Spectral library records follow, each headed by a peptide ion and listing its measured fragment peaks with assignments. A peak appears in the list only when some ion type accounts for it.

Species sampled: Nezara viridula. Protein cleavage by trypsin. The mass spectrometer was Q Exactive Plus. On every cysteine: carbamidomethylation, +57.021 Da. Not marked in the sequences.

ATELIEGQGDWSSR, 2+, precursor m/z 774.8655
145.097;5.65 (a2)
155.081;16.19 (b2-H2O)
173.092;14.27 (b2)
175.119;6.54 (y1)
215.139;4.85 (EL-CO internal)
231.098;4.91 (TE internal)
243.133;19.01 (EL internal)
262.151;6.72 (y2)
284.123;43.02 (b3-H2O)
302.134;46.14 (b3)
344.180;10.06 (TEL internal)
349.183;9.84 (y3)
387.223;11.93 (a4)
397.208;11.41 (b4-H2O)
415.218;49.98 (b4)
510.292;5.56 (b5-H2O)
528.304;6.25 (b5)
535.261;26.54 (y4)
639.335;5.02 (b6-H2O)
650.293;4.76 (y5)
707.308;25.39 (y6)
835.366;12.01 (y7)
892.389;87.50 (y8)
1003.420;11.20 (y9-H2O)
1004.409;7.18 (y9-NH3)
1021.431;100.00 (y9)
1134.517;52.39 (y10)
1247.597;14.01 (y11)
1376.651;6.13 (y12)
Est. probability: 99%

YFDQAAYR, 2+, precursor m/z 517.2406
120.081;29.86 (immonium F)
136.076;100.00 (immonium Y)
175.119;7.18 (y1)
235.107;2.18 (AY internal)
244.092;3.61 (DQ internal)
263.102;1.08 (FD internal)
283.144;62.45 (a2)
311.138;10.42 (b2)
315.129;2.84 (DQA internal)
321.155;3.41 (y2-NH3)
338.181;5.52 (y2)
386.166;1.18 (DQAA internal)
409.218;10.18 (y3)
426.165;4.56 (b3)
480.256;16.52 (y4)
591.289;6.21 (y5-NH3)
608.314;27.32 (y5)
706.317;4.12 (y6-NH3)
723.341;68.31 (y6)
870.407;19.63 (y7)
Est. probability: 99%

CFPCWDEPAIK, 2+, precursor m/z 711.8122
120.081;6.14 (immonium F)
129.102;5.03 (y1-H2O)
130.086;4.27 (y1-NH3)
133.043;9.34 (a1)
147.112;10.06 (y1)
169.097;2.03 (PA internal)
230.096;8.44 (PC-CO internal)
258.090;14.78 (PC internal)
260.196;2.45 (y2)
280.111;100.00 (a2)
308.106;15.81 (b2)
428.287;20.37 (y4)
444.169;2.09 (PCW internal)
509.734;7.26 (y8^2)
539.318;4.77 (y5-H2O)
557.331;9.30 (y5)
558.262;47.53 (y9^2)
559.192;6.02 (PCWD internal)
672.354;8.14 (y6)
688.237;7.31 (PCWDE internal)
858.436;13.89 (y7)
1018.459;8.56 (y8)
1115.517;54.98 (y9)
Est. probability: 99%

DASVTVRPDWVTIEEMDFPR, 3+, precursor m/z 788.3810
175.119;11.74 (y1)
187.071;23.41 (b2)
187.144;21.83 (TI-CO internal)
215.139;14.53 (TI internal)
255.145;9.45 (y2-NH3)
256.092;32.54 (b3-H2O)
272.172;28.66 (y2)
274.103;26.34 (b3)
355.160;18.52 (b4-H2O)
419.239;60.01 (y3)
534.268;23.73 (y4)
655.333;8.20 (b12-H2O^2)
665.307;36.08 (y5)
729.385;16.02 (b7)
794.349;58.50 (y6)
905.383;12.07 (y7-H2O)
923.391;100.00 (y7)
941.470;32.28 (b9)
945.460;13.10 (y15^2)
995.988;46.17 (y16^2)
1036.475;29.91 (y8)
1045.522;16.35 (y17^2)
1089.035;25.15 (y18^2)
1127.545;35.62 (b10)
1137.524;53.12 (y9)
1198.624;9.10 (a11)
1226.616;31.49 (b11)
1309.652;28.05 (b12-H2O)
1327.665;22.95 (b12)
1422.677;7.74 (y11)
Est. probability: 99%